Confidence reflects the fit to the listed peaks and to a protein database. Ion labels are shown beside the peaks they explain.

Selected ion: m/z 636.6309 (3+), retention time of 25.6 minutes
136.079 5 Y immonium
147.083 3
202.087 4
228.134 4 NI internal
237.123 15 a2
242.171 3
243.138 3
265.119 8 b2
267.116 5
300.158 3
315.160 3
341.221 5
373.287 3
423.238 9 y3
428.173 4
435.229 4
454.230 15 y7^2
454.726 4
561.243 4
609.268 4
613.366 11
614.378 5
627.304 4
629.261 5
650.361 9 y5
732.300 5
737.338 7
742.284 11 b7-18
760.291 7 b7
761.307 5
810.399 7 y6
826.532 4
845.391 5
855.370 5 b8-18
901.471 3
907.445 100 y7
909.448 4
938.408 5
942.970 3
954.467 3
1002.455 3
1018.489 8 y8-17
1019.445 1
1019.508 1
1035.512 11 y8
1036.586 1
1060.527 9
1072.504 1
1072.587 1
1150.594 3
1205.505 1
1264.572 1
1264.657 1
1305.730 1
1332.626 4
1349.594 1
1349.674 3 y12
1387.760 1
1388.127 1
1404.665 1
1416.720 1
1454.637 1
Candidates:
- TYYMSGGIQPC[+57.0215]NITFR	99%
Cleavages seen: 8 of 15
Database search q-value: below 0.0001
Observed mass: 1906.871 Da
Stretches of unproven order: T1-Y2, Y3-M4, S5-G7, N12-I13, T14-R16

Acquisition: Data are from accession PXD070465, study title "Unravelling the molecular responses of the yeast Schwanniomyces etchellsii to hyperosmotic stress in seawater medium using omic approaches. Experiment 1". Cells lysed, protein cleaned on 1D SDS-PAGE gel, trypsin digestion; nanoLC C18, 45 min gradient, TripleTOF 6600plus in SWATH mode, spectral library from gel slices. Conditions of this sample: organism: Schwanniomyces etchellsii; strain: CECT 11406; material: yeast cells. Proteins were proteolysed with trypsin. Acquisition instrument: TripleTOF 6600+.